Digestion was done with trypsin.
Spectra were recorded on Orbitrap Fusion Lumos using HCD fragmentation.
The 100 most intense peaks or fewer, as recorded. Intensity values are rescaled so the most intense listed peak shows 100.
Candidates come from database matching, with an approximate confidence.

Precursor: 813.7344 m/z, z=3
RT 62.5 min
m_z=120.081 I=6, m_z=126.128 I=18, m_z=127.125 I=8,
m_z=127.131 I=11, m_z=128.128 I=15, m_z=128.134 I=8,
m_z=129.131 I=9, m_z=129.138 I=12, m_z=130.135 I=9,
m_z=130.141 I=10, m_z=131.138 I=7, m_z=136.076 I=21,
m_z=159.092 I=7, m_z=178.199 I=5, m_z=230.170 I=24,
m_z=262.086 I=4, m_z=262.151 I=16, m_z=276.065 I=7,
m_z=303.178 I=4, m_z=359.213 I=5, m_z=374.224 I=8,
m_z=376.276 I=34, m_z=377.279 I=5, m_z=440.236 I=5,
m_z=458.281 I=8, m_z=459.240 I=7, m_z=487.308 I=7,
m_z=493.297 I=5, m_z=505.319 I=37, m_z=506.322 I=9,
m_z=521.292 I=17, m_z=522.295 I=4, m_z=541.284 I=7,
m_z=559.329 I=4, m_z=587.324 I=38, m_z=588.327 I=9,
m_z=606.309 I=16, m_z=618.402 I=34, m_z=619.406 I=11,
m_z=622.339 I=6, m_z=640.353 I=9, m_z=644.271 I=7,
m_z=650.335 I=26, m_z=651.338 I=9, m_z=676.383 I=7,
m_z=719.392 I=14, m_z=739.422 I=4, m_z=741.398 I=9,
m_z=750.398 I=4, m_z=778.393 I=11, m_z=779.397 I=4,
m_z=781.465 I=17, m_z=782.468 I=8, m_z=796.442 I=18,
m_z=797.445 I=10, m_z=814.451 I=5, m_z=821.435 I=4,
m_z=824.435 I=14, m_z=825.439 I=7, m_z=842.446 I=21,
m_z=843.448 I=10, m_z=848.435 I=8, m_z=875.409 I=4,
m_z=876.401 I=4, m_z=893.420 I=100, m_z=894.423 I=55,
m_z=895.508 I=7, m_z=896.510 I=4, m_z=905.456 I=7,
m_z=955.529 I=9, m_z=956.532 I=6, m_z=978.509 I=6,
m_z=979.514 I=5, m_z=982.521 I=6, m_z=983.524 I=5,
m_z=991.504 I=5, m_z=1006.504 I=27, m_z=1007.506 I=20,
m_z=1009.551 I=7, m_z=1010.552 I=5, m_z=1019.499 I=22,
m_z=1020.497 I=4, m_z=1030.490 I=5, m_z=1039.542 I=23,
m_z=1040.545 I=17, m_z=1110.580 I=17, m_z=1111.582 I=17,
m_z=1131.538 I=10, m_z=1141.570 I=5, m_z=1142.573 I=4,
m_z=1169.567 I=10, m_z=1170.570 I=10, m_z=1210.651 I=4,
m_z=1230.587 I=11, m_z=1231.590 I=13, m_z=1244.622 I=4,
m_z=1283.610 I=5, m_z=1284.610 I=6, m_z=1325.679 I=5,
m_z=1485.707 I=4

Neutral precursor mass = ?
2438.181 Da [(m/z − 1.00728) × 3].

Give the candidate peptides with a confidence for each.
[+229.1629]-GSFEQDLYNM[+15.9949]NNYLEK[+229.1629]
Chance of being right: 99%

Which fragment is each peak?
120.081 is immonium F; 126.128 is reporter; 127.125 is reporter; 127.131 is reporter; 128.128 is reporter; 128.134 is reporter; 129.131 is reporter; 129.138 is reporter; 130.135 is reporter; 130.141 is reporter; 131.138 is reporter; 136.076 is immonium Y; 230.170 is cleaved tag; 262.086 is NM[+15.9949] internal; 374.224 is b2; 376.276 is y1; 377.279 is y1 isotope; 487.308 is y2-18; 493.297 is a3; 505.319 is y2; 506.322 is y2 isotope; 521.292 is b3; 522.295 is b3 isotope; 618.402 is y3; 619.406 is y3 isotope; 622.339 is a4; 650.335 is b4; 651.338 is b4 isotope; 750.398 is a5; 778.393 is b5; 779.397 is b5 isotope; 781.465 is y4; 782.468 is y4 isotope; 875.409 is b6-18; 876.401 is b6-17; 893.420 is b6; 894.423 is b6 isotope; 895.508 is y5; 896.510 is y5 isotope; 978.509 is a7; 979.514 is a7 isotope; 1006.504 is b7; 1007.506 is b7 isotope; 1009.551 is y6; 1010.552 is y6 isotope; 1141.570 is a8; 1142.573 is a8 isotope; 1169.567 is b8; 1170.570 is b8 isotope; 1283.610 is b9; 1284.610 is b9 isotope

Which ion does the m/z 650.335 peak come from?
m/z 650.335 is identified as b4, representing the first 4 residues (GSFE), charge 1+.